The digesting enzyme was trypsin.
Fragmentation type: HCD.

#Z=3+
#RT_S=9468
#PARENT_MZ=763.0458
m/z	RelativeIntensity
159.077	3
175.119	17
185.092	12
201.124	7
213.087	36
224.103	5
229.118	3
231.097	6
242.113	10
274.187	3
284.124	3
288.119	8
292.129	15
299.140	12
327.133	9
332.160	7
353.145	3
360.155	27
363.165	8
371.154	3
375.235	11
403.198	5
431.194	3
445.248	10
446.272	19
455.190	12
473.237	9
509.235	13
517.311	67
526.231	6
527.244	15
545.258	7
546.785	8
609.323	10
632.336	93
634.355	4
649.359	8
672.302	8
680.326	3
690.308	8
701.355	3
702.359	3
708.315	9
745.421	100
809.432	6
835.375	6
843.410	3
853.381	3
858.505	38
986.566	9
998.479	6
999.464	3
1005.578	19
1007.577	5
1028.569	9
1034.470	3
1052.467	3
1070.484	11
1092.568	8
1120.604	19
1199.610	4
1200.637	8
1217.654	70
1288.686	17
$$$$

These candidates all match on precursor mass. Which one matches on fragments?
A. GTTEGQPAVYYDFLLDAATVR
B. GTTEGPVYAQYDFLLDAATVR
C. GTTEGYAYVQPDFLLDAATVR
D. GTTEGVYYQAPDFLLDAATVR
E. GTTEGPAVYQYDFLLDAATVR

Option D, GTTEGVYYQAPDFLLDAATVR.

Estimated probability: 99%
Peak labels:
159.077 b2
175.119 y1
185.092 internal PD-CO
201.124 internal TV
213.087 internal PD
229.118 internal LD
231.097 internal TE
242.113 b3-H2O
274.187 y2
284.124 internal APD
288.119 internal TEG
292.129 internal YQ
299.140 internal YY-CO
327.133 internal YY
360.155 internal PDF
363.165 internal YQA
371.154 b4-H2O
375.235 y3
431.194 internal APDF
446.272 y4
455.190 internal YYQ
473.237 internal PDFL
517.311 y5
526.231 internal YYQA
527.244 b6-H2O
545.258 b6
609.323 y11²⁺
632.336 y6
680.326 a7
690.308 b7-H2O
701.355 internal PDFLLD
708.315 b7
745.421 y7
853.381 b8-H2O
858.505 y8
1005.578 y9
1052.467 b10-H2O
1070.484 b10
1120.604 y10
1200.637 y11-NH3
1217.654 y11
1288.686 y12